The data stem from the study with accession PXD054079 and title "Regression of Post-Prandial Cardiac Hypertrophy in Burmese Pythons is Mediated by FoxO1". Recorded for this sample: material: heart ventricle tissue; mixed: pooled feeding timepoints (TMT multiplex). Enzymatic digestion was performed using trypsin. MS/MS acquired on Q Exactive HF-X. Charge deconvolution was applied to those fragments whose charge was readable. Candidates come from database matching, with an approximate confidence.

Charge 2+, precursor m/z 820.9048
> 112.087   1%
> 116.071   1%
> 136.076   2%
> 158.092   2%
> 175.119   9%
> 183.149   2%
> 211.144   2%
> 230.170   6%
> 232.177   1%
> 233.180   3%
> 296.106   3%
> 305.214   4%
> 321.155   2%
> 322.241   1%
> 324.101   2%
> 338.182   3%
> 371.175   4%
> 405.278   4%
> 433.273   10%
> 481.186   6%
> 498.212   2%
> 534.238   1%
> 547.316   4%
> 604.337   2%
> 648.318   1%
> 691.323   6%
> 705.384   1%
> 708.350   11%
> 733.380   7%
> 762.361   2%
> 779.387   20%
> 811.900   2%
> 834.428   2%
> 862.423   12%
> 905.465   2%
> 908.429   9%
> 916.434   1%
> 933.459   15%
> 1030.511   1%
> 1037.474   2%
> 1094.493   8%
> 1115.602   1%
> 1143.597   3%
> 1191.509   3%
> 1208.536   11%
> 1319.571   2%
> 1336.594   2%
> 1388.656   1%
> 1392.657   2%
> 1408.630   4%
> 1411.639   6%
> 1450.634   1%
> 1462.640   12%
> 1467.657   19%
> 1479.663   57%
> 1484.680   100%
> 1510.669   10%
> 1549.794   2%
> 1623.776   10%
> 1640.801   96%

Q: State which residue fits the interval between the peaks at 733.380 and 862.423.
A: Observed difference: 129.043. Matching residue: glutamate (E). Residue mass: 129.043.

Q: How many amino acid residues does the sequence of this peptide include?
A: 11 residues.

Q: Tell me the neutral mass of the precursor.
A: The m/z less the proton mass (1.00728), all multiplied by 2, is 1639.795 Da.

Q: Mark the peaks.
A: [(1640.801, "p"), (779.387, "y6"), (933.459, "b6"), (862.423, "b5"), (1208.536, "y10"), (708.350, "y5"), (433.273, "b1"), (175.119, "y1"), (908.429, "y7"), (1094.493, "y9"), (733.380, "b4"), (481.186, "y3-NH3"), (691.323, "y5-NH3"), (547.316, "b2"), (371.175, "PIC(+57.02) internal"), (405.278, "a1"), (305.214, "tag ion"), (1191.509, "y10-NH3"), (1143.597, "b8"), (338.182, "y2"), (498.212, "y3"), (604.337, "b3"), (762.361, "y6-NH3"), (834.428, "a5"), (136.076, "Imm-Y"), (158.092, "y1-NH3"), (321.155, "y2-NH3"), (1037.474, "y8"), (811.900, "p-H2O++"), (905.465, "a6"), (1030.511, "b7"), (705.384, "a4"), (1115.602, "a8"), (534.238, "PIC(+57.02)Y internal"), (112.087, "Imm-R-NH3"), (916.434, "b6-NH3")]

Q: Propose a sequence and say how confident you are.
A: (+304.21)-QNGEEAPIC(+57.02)YR
Posterior probability: 0.99
Also possible: none

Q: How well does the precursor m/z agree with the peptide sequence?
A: The m/z calculates to 820.9047, so the error is +0.1 ppm.